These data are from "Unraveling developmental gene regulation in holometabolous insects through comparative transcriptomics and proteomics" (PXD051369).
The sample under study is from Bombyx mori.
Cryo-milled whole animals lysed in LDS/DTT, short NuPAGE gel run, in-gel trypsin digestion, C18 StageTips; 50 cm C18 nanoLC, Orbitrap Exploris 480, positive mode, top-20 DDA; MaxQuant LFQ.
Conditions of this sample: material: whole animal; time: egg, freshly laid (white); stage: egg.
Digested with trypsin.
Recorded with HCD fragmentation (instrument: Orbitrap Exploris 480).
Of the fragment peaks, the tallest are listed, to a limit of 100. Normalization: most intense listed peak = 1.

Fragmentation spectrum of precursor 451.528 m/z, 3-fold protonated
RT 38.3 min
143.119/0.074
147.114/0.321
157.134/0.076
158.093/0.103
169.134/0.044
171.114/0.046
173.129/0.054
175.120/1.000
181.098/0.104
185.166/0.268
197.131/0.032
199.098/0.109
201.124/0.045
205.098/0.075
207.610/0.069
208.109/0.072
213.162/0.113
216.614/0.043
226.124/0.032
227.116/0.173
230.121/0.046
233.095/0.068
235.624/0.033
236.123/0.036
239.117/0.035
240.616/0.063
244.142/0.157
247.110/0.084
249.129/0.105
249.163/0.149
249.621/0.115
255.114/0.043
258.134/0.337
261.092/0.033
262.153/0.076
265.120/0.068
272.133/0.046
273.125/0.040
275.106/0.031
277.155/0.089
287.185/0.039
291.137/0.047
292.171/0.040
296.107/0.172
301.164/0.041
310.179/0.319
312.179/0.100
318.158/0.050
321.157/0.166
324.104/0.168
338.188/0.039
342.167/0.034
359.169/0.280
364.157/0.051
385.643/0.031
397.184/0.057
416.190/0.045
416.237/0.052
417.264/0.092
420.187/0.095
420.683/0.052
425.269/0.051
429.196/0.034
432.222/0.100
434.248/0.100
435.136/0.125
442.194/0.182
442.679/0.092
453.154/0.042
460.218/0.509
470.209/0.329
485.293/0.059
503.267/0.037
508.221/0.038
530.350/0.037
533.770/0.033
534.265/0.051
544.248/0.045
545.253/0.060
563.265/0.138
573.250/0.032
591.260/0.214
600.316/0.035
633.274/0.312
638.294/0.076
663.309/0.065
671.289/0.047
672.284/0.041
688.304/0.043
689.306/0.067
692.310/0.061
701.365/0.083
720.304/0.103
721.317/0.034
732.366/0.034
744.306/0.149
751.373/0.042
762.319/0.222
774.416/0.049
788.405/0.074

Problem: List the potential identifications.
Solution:
1. SRN[Deamidated]TMEYC[Carbamidomethyl]YK | very strong, 99%

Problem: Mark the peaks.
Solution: {"y1": 147.114, "b2-NH3": 227.116, "b2": 244.142, "y2": 310.179, "b3": 359.169, "a4": 432.222, "b4": 460.218, "y3": 470.209, "a5": 563.265, "b5-H2O": 573.250, "b5": 591.260, "y4": 633.274, "a6": 692.310, "b6": 720.304, "y5-H2O": 744.306, "y5": 762.319}

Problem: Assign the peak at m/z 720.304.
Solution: That peak, m/z 720.304, is b6: the first 6 residues (SRNTME), charge 1+.